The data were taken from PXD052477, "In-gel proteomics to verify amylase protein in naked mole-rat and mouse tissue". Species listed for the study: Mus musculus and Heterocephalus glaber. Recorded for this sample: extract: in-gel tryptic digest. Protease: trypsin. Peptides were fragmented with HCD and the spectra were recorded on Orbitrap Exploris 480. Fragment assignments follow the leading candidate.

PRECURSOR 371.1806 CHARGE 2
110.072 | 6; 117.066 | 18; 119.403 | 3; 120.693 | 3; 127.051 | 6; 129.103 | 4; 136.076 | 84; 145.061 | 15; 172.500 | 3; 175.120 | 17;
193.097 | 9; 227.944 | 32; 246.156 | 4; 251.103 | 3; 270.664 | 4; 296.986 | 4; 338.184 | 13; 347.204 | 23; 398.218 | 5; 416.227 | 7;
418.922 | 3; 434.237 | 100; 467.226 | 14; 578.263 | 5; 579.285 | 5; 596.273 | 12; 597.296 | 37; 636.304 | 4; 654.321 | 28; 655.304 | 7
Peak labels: y1 +R (175.120), y2 +A (246.156), y3 +T (347.204), y4 +S (434.237), y5 +Y (597.296), y6 +G (654.321), b2 +SG (145.061), y4-H2O (416.227), y5-H2O (579.285), y6-H2O (636.304), b2-H2O (127.051), a2 (117.066), int. YS (251.103), imm Y (136.076)
Ranking: {"SGYSTAR": "99%"}
Elemental formula: C30H48N10O12
Explained intensity: 73%
Bond coverage: 6 of 6